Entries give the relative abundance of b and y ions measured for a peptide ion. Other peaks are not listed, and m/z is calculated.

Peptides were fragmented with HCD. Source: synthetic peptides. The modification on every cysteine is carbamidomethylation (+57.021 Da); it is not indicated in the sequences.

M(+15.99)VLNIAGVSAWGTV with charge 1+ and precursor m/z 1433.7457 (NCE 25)
247.111 38 b2
360.195 65 b3
462.235 105 y4
474.238 139 b4
533.272 41 y5
587.322 491 b5
620.304 81 y6
658.359 255 b6
715.381 202 b7
776.394 239 y8
814.449 999 b8
847.431 258 y9
901.481 232 b9
960.515 54 y10
972.518 319 b10
1074.558 74 y11
1158.598 398 b11
1187.642 44 y12
1215.619 168 b12
1316.667 124 b13

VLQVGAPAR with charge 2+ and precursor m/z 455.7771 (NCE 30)
175.119 90 y1
207.627 2 y4++
213.160 229 b2
236.137 9 y5++
246.156 44 y2
285.672 2 y6++
341.218 248 b3
343.209 316 y3
349.701 19 y7++
406.243 9 y8++
414.246 76 y4
440.287 24 b4
471.267 999 y5
497.308 2 b5
570.336 780 y6
698.394 611 y7
811.478 44 y8

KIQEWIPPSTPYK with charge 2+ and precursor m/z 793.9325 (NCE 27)
147.113 38 y1
242.186 23 b2
310.176 15 y2
370.245 45 b3
395.211 4 y7++
407.229 173 y3
499.287 51 b4
508.277 25 y4
595.309 8 y5
673.343 19 y11++
685.367 82 b5
692.361 54 y6
729.885 6 y12++
789.414 999 y7
798.451 451 b6
895.504 19 b7
902.498 125 y8
1079.588 6 b9
1088.578 78 y9
1180.636 74 b10
1217.620 69 y10
1345.679 52 y11
1440.752 6 b12
1458.763 22 y12

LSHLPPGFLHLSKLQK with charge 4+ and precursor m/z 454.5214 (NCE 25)
147.113 42 y1
169.595 5 b3++
201.123 23 b2
226.137 30 b4++
274.663 155 b5++
275.171 61 y2
285.180 10 y7+++
302.195 5 y5++
322.875 8 y8+++
323.190 30 b6++
338.182 389 b3
351.700 18 b7++
358.737 20 y6++
367.206 5 b10+++
371.897 32 y9+++
388.255 23 y3
427.266 148 y7++
451.266 330 b4
455.606 327 y12+++
483.808 117 y8++
493.301 8 y13+++
516.350 8 y4
538.987 74 y14+++
548.319 176 b5
550.306 32 b10++
557.343 126 y9++
567.998 305 y15+++
585.853 693 y10++
603.382 84 y5
634.380 999 y11++
682.906 308 y12++
702.393 40 b7
716.466 78 y6
739.448 62 y13++
849.462 35 b8
853.525 51 y7
966.609 8 y8